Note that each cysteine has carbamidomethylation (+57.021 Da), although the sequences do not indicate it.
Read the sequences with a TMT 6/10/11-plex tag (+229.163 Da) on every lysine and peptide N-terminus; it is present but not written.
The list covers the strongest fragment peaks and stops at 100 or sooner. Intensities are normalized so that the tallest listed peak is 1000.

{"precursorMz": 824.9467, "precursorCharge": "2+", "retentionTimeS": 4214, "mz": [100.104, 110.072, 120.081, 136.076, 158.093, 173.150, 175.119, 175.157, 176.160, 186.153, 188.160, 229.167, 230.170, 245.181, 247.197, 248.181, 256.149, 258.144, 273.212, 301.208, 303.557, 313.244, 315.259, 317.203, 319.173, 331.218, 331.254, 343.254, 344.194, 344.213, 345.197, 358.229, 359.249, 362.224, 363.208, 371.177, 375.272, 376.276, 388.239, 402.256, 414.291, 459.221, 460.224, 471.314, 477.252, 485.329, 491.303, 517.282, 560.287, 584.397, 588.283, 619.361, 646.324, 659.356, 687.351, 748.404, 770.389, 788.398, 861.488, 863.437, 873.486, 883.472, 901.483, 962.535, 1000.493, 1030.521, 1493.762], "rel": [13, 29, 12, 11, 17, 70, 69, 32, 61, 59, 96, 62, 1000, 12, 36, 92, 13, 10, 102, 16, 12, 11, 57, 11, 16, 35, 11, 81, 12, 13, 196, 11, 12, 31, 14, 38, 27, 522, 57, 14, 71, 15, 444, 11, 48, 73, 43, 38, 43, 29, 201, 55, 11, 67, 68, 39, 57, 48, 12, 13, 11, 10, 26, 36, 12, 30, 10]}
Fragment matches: y1 = 376.276, y2 = 491.303, y3 = 619.361, y4 = 748.404, y5 = 861.488, y6 = 962.535, b1 = 345.197, b2 = 460.224, b3 = 588.283, b4 = 687.351, b5 = 788.398, b6 = 901.483, b7 = 1030.521, y1-NH3 = 359.249, b5-H2O = 770.389, b6-H2O = 883.472, a1 = 317.203, a3 = 560.287, a4 = 659.356, a6 = 873.486, cleaved tag = 230.170
Ranked matches:
1. DDQVTIEQDK	99%
Modifications: only the fixed ones
Formula: C64[13C]8H119N15[15N]2O26
Monoisotopic mass: 1647.8721 Da
Precursor mass error: +4.1 ppm
Bonds covered: 9 of 9
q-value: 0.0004
Observed mass: 1647.879 Da

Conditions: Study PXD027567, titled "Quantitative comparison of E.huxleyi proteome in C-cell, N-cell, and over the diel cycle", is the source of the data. organism=Emiliania huxleyi. Protease: trypsin. Setup: Q Exactive HF, HCD.